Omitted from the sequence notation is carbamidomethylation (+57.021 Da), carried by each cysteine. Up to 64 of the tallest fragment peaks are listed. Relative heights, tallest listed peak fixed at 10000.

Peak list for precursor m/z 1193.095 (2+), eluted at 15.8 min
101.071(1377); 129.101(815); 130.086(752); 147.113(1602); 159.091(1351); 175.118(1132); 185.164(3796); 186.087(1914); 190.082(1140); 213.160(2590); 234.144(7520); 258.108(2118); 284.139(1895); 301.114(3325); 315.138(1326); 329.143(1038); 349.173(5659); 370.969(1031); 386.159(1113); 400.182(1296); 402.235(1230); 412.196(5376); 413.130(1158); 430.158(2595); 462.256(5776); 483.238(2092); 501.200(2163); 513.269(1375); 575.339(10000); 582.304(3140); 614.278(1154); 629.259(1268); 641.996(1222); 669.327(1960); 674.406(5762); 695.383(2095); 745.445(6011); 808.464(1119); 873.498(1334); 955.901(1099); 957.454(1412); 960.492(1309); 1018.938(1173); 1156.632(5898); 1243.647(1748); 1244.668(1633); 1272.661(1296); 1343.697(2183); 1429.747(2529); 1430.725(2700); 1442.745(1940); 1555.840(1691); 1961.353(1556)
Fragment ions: y1+ +K 147.11 | y2+ +S 234.14 | y3+ +D 349.17 | y4+ +L 462.26 | y5+ +L 575.34 | y6+ +V 674.41 | y7+ +A 745.45 | y8+ +Q 873.50 | y10+ +PW 1156.63 | y13+ +GES 1429.75 | b2+ +IV 213.16 | b5+ +DGQ 513.27 | y1-H2O+ 129.10 | y1-NH3+ 130.09 | a2+ 185.16 | internal GQ 186.09 | internal QE 258.11 | internal PW 284.14 | internal DGQ 301.11 | internal QEA 329.14 | internal VDGQ 400.18 | internal PWQ 412.20 | internal DGQE 430.16 | internal PWQA 483.24 | internal PWQAV 582.30 | internal PWQAVL 695.38 | imm Q 101.07 | imm W 159.09
Suggested sequence: IVDGQEAGWGESPWQAVLLDSK, 99%
Formula: C107H161N27O35; Bonds covered: 12 of 21; Neutral mass: 2384.175 Da

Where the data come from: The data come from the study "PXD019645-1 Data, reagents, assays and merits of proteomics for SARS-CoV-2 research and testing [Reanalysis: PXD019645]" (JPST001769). Proteolysis: trypsin. Run on Orbitrap Fusion Lumos.